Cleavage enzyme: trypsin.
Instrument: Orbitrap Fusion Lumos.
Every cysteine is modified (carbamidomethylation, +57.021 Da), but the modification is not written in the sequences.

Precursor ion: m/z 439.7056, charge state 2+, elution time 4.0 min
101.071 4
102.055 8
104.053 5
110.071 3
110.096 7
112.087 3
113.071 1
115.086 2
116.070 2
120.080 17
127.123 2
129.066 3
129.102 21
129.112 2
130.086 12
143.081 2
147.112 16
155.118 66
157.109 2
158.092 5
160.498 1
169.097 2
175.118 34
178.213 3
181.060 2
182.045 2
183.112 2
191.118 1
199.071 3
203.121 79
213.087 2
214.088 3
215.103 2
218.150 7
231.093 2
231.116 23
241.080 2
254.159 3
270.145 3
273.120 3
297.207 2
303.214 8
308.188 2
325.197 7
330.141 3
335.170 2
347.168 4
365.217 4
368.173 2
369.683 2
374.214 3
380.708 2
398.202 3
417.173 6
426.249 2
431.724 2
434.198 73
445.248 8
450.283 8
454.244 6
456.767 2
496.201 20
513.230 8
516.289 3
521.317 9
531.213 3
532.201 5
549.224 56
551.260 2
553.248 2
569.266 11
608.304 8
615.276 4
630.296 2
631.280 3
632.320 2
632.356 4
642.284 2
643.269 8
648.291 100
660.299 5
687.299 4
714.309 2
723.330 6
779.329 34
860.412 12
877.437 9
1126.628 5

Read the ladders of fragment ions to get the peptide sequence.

Precursor neutral mass is 877.397 Da (m/z 439.7056, charge state 2+).

y ladder as read from the C-terminus, with water plus a proton (19.018) as the base:
y1 175.118: +156.100 = R
y3 347.168: +172.050 = a mass that would fit D + G
y4 434.198: +87.030 = S
y5 549.224: +115.026 = D
y6 648.291: +99.067 = V
y7 779.329: +131.038 = M
Delta mass, final y ion to intact peptide (MH+): 99.07 = V

From these steps alone: VMVDS{172.050}R.

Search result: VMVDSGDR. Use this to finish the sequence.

Gap 172.050 -> GD (172.048)
Whole peptide: calculated 877.396 Da, measured 877.397.

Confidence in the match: 0.99
Peak annotations:
m/z 104.053: imm(M)
m/z 112.087: imm(R-NH3)
m/z 129.112: imm(R)
m/z 157.109: y1-H2O+
m/z 158.092: y1-NH3+
m/z 175.118: y1+
m/z 203.121: a2+
m/z 215.103: internal-VD
m/z 231.116: b2+
m/z 273.120: y2-NH3+
m/z 330.141: y3-NH3+
m/z 347.168: y3+
m/z 417.173: y4-NH3+
m/z 434.198: y4+
m/z 531.213: y5-H2O+
m/z 532.201: y5-NH3+
m/z 549.224: y5+
m/z 648.291: y6+
m/z 779.329: y7+